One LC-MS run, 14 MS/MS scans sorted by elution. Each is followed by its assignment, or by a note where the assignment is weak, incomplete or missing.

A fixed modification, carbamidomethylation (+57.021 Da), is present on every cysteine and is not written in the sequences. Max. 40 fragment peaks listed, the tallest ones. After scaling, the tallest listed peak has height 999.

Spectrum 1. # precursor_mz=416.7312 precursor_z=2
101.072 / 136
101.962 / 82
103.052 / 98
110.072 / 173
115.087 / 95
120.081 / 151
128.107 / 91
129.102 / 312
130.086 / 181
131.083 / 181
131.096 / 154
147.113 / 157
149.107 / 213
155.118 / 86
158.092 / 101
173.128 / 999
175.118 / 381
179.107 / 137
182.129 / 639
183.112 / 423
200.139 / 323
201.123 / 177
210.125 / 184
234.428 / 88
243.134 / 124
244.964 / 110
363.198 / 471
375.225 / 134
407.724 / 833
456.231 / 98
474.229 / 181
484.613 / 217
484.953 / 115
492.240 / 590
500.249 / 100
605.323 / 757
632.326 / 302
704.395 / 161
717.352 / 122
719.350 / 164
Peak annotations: {"a1": 101.072, "y1-NH3": 158.092, "y1": 175.118, "a2": 200.139, "b2-H2O": 210.125, "internal LE": 243.134, "y3": 363.198, "precursor-H2O++": 407.724, "y4-H2O": 474.229, "y4": 492.240, "y5": 605.323, "y6": 704.395}
Top candidate: QVLETSR (confidence 95%)
PTMs: none; Formula: C34H61N11O13; Mass error: +3.4 ppm

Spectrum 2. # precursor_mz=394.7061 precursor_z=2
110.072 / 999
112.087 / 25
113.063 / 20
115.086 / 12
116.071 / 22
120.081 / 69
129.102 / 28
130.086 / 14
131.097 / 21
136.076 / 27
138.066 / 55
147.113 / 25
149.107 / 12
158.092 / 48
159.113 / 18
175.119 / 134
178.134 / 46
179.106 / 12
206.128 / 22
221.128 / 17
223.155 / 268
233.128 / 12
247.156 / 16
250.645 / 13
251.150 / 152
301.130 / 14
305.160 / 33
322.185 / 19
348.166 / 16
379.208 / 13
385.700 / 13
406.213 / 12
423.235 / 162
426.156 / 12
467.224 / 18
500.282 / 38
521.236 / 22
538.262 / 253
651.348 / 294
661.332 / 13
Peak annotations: {"imm H": 110.072, "y1-H2O": 129.102, "y1-NH3": 130.086, "imm Y": 136.076, "y1": 147.113, "a2": 223.155, "b2": 251.150, "precursor-H2O++": 385.700, "y5-NH3": 521.236, "y5": 538.262, "y6": 651.348}
Top candidate: HLYGNGK (confidence 35%); other (confidence 65%)

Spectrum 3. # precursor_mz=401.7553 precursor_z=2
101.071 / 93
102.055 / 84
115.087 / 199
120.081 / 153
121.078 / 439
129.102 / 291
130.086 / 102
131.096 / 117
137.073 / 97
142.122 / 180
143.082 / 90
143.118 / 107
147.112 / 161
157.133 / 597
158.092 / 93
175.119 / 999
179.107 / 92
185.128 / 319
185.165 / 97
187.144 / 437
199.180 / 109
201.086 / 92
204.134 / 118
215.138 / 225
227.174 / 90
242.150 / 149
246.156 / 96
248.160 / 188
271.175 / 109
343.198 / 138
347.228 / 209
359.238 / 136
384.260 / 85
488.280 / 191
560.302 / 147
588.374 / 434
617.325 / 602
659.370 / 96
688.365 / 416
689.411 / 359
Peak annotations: {"y1-H2O": 129.102, "y1-NH3": 130.086, "y1": 147.112, "a2": 187.144, "b2": 215.138, "internal GAI": 242.150, "y2": 248.160, "b4": 343.198, "y3": 347.228, "y6": 588.374, "y7": 689.411}
Top candidate: ITGAIVTK (confidence 95%)
PTMs: none; Formula: C36H67N9O11; Mass error: +0.1 ppm; Protein match: Uncharacterized protein (LOC112278678, A0A2K1L860); Position in protein: 146-153; Taxon: Physcomitrium patens

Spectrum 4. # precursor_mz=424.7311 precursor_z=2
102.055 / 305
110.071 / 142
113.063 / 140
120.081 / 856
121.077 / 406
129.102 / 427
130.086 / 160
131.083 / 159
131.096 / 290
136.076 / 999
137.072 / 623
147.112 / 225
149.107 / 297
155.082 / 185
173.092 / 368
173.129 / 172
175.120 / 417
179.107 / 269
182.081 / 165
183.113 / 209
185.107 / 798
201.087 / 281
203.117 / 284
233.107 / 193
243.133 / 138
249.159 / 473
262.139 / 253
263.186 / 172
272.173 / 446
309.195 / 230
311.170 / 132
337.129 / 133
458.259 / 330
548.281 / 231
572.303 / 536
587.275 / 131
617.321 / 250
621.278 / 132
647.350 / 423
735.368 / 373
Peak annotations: {"y1-H2O": 129.102, "y1-NH3": 130.086, "imm Y": 136.076, "y1": 147.112, "a2": 249.159, "y2": 262.139, "internal NPV": 311.170, "y4": 458.259, "y5": 572.303, "y6": 735.368}
Top candidate: IYNPVDK (confidence 95%)
PTMs: none; Formula: C39H61N9O12; Mass error: +4.3 ppm; Protein match: Peroxidase (LOC112289218, A9S3T7); Position in protein: 206-212; Taxon: Physcomitrium patens

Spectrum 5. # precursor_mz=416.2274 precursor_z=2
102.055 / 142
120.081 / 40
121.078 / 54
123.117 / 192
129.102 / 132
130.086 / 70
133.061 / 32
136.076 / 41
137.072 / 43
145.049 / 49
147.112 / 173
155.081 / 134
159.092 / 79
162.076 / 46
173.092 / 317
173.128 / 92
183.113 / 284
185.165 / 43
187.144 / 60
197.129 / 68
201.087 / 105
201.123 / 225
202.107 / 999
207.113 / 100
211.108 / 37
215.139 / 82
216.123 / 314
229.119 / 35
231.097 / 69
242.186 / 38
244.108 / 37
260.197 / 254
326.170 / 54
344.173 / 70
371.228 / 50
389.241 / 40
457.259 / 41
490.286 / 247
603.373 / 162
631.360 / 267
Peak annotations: {"a1": 102.055, "y1-H2O": 129.102, "y1-NH3": 130.086, "y1": 147.112, "a2": 173.092, "b2": 201.087, "y2-H2O": 242.186, "y2": 260.197, "y3-H2O": 371.228, "y3": 389.241, "y5": 631.360}
Top candidate: EAIEELK (confidence 30%); AEIEELK (confidence 10%); AELEELK (confidence 10%); AELEEIK (confidence 10%); other (confidence 40%)

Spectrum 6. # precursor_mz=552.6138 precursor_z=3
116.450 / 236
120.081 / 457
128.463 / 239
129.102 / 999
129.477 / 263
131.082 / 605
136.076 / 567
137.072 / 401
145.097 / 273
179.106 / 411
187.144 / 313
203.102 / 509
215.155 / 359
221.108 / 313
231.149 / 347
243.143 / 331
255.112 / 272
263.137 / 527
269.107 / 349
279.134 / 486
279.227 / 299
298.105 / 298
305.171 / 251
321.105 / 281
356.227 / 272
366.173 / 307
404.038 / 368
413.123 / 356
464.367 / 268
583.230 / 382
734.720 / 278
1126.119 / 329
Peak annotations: no assignments
Top candidate: not identified

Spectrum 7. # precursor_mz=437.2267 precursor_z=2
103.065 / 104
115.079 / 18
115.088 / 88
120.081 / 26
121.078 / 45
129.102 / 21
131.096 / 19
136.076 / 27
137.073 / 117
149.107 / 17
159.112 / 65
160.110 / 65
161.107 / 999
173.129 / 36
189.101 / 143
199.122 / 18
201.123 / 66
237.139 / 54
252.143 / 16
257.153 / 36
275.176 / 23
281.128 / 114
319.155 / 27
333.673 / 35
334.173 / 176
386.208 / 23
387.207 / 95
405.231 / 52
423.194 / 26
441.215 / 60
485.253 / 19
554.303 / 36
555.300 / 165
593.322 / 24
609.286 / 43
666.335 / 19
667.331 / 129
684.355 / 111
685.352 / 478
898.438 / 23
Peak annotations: no assignments
Top candidate: unknown

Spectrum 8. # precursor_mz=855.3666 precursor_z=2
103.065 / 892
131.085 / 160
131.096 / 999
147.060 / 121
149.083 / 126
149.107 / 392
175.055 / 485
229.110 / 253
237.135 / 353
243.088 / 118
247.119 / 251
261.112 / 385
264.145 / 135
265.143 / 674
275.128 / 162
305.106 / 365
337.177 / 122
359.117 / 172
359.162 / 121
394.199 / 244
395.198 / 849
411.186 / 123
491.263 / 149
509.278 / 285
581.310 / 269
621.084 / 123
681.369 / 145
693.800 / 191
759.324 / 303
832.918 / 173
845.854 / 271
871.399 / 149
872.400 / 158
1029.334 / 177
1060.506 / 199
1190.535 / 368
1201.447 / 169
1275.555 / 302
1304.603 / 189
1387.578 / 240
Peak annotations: no assignments
Top candidate: unassigned

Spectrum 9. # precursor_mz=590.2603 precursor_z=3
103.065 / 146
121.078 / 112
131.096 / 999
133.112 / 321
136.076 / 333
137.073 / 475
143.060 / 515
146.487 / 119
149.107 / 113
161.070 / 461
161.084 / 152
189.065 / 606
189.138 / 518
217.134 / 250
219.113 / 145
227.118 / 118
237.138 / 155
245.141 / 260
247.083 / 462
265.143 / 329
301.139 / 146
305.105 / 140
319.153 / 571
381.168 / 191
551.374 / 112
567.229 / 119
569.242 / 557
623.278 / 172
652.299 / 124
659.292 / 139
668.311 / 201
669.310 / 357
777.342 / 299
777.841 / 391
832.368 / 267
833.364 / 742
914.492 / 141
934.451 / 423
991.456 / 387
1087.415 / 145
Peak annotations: no assignments
Top candidate: unassigned

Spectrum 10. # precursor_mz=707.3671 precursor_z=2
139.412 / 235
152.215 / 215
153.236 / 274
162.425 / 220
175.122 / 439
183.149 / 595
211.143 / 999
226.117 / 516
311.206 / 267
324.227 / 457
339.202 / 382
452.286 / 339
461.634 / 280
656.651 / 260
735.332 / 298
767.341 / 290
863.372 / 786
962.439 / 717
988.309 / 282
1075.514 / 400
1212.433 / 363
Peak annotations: {"b3": 226.117, "a4": 311.206, "internal PLL": 324.227, "b4": 339.202, "b5": 452.286, "y9": 863.372, "y10": 962.439, "y11": 1075.514}
Top candidate: GAPLLVEGATDGDAK (confidence 90%)
PTMs: none; Formula: C60H100N16O23; Mass error: +3.5 ppm; Protein match: AMP-dependent synthetase/ligase domain-containing protein (LOC112295703, A0A2K1IYW8); Position in protein: 73-87; Taxon: Physcomitrium patens

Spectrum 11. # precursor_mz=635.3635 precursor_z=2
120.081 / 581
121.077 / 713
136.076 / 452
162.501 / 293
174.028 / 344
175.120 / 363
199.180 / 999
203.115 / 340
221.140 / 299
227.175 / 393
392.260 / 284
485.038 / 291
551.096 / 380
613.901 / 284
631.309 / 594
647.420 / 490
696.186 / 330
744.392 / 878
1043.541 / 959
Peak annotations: {"y1": 175.120, "a2": 199.180, "b2": 227.175, "y5": 631.309, "y6": 744.392, "y9": 1043.541}
Top candidate: IIDALIEQAQR (confidence 85%); other (confidence 15%)
PTMs: none; Formula: C55H96N16O18; Mass error: +2.8 ppm; Protein match: ornithine aminotransferase (LOC112291221, A9SVW8); Position in protein: 109-119; Taxon: Physcomitrium patens

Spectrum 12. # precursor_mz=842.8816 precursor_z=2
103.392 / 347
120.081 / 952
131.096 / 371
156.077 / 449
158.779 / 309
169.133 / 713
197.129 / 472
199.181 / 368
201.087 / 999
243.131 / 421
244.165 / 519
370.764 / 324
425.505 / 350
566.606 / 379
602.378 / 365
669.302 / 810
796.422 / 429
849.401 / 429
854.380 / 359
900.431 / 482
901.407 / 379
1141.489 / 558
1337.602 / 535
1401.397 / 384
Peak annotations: {"imm F": 120.081, "b2": 201.087, "y11++": 669.302, "y6": 854.380, "y9": 1141.489, "y11": 1337.602}
Top candidate: EAFPVGTEWDQYDK (confidence 75%); other (confidence 25%)

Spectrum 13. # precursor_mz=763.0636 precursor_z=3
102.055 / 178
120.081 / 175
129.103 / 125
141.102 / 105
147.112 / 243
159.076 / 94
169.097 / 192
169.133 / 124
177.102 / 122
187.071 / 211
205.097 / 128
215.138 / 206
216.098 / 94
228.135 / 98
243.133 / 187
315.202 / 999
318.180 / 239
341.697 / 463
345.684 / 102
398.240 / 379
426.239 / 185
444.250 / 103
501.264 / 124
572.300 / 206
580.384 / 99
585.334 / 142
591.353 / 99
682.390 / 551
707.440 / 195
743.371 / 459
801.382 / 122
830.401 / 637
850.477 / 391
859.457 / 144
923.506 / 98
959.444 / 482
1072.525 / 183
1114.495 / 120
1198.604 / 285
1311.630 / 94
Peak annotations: no assignments
Top candidate: unassigned

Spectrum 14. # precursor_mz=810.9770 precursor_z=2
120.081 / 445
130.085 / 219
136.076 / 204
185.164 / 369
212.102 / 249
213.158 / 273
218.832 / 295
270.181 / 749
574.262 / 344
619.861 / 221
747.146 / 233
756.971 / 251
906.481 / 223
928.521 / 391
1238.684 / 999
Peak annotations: {"a2": 185.164, "internal PN": 212.102, "b2": 213.158, "b3": 270.181, "y8": 928.521, "y11": 1238.684}
Top candidate: VLGLPNVELIGINNR (confidence 90%)
PTMs: none; Formula: C72H125N21O21; Mass error: +2.2 ppm

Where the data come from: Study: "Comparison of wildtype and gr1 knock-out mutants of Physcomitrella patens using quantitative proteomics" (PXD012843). The sample under study is from Physcomitrium patens. 15N metabolic labelling of protonema, mill homogenisation, SDS extraction, FASP tryptic digestion; nanoLC C18 50 cm gradient on Q Exactive Plus, positive mode, top-12 HCD data-dependent acquisition. Experimental condition: material: protonema; treatment: high light; time: 1 h; mixed genotypes: wild type background (plastid roGFP2 sensor line) and gr1 knockout. Proteins were proteolysed with trypsin. Acquired with HCD fragmentation.